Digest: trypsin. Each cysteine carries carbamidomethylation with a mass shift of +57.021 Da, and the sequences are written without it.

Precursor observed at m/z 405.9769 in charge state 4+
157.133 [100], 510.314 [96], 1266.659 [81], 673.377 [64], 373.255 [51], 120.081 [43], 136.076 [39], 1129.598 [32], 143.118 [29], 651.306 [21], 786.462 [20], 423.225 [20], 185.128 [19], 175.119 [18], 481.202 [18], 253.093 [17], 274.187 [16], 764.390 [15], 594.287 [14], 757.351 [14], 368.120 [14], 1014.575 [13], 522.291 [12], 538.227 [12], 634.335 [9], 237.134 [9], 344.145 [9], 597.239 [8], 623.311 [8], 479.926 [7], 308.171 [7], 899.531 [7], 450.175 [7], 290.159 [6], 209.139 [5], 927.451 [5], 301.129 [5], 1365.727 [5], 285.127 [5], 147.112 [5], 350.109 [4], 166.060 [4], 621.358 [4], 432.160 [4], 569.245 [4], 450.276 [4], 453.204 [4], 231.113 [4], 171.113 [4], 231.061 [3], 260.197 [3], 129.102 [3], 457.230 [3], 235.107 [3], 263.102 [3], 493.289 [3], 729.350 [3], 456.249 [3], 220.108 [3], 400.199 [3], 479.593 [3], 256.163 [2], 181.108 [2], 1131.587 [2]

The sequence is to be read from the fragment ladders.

The neutral mass is 1619.878 Da for the 4+ precursor at m/z 405.9769.

y fragments, read from the C-terminus, starting with one water and one proton (19.018):
y1 175.119: +156.101 = R
y2 274.187: +99.068 = V
y3 373.255: +99.068 = V
y4 510.314: +137.059 = H
y5 673.377: +163.063 = Y
y6 786.462: +113.085 = L/I
y8 1014.575: +228.113 = possibly D + L/I, or E + V, or M + P (order not shown)
y9 1129.598: +115.023 = D
y10 1266.659: +137.061 = H
y11 1365.727: +99.068 = V
From the last y ion to the whole peptide (MH+): 255.16 = possibly R + V (order not shown)

b-ion ladder, read starting at the N-terminus, from a single proton (1.007):
b2 185.128: +184.121 = possibly A + L/I (order not shown)
b3 256.163: +71.035 = A

Putting the steps together: [184.121]AVHD[228.113]LYHVVR. This is not a full sequence. L stands for leucine or isoleucine, which have the same mass.

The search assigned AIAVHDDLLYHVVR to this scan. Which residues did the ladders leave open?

AI accounts for the 184.121 gap (calc. 184.121).
DL accounts for the 228.113 gap (calc. 228.111).
The whole peptide comes to 1619.878 Da, against 1619.878 measured.

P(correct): 0.99
Assigned peaks: imm(Y) = 136.08 | internal AV-CO = 143.12 | a2 = 157.13 | internal AV = 171.11 | y1 = 175.12 | b2 = 185.13 | internal VH-CO = 209.14 | internal DD = 231.06 | internal VH = 237.13 | internal HD = 253.09 | b3 = 256.16 | y2 = 274.19 | internal YH = 301.13 | internal AVH = 308.17 | internal DDL = 344.15 | internal HDD = 368.12 | y3 = 373.26 | internal YHV = 400.20 | y7++ = 450.28 | internal DDLL = 457.23 | y12+++ = 479.59 | internal HDDL = 481.20 | y4-NH3 = 493.29 | y4 = 510.31 | y5 = 673.38 | y6 = 786.46 | y8 = 1014.58 | y9 = 1129.60 | y10 = 1266.66 | y11 = 1365.73